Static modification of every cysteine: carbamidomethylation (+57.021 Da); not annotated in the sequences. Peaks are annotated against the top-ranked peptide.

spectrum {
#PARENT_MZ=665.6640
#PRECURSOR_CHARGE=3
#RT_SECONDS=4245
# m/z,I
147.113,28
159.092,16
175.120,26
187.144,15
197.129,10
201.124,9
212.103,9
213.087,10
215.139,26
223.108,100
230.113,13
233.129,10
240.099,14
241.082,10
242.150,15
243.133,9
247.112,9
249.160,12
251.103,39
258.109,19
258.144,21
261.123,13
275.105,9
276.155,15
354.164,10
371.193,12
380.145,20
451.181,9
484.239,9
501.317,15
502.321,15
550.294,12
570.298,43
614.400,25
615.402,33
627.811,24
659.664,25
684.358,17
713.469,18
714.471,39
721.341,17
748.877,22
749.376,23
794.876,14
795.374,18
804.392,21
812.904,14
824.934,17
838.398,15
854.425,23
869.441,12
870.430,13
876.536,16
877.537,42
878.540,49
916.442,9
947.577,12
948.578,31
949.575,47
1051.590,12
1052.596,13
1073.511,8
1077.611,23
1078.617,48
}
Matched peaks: {"y1": 147.113, "y2": 276.155, "y9(2+)": 570.298, "y10(2+)": 627.811, "y11(2+)": 684.358, "y12(2+)": 748.877, "y13(2+)": 812.904, "y14(2+)": 869.441, "b2": 258.109, "b3": 371.193, "y2-H2O": 258.144, "y13-NH3(2+)": 804.392, "b2-H2O": 240.099, "b2-NH3": 241.082, "b3-NH3": 354.164, "b7-H2O": 838.398, "b12-H2O(2+)": 721.341, "b13-H2O(2+)": 794.876, "b13-NH3(2+)": 795.374, "a2": 230.113, "precursor-H2O(3+)": 659.664, "y12(2+) iso1": 749.376}
Candidate peptides:
  QELQELN(deam)DRFANFIEK (prob. 80%)
  QELQELNDRFAN(deam)FIEK (prob. 15%)
The peaks do not settle the modification site.
Precursor neutral mass: 1993.970 Da

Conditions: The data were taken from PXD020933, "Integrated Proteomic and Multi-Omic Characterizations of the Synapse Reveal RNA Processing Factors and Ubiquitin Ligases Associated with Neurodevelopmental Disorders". Organisms in this study: Homo sapiens and Mus musculus. The sample: strain: hiPSC-derived induced neurons; material: induced neurons; time: 3 weeks; extract: postsynaptic density fraction. Cleavage enzyme: trypsin. Spectra were acquired by HCD fragmentation; the instrument was Q Exactive.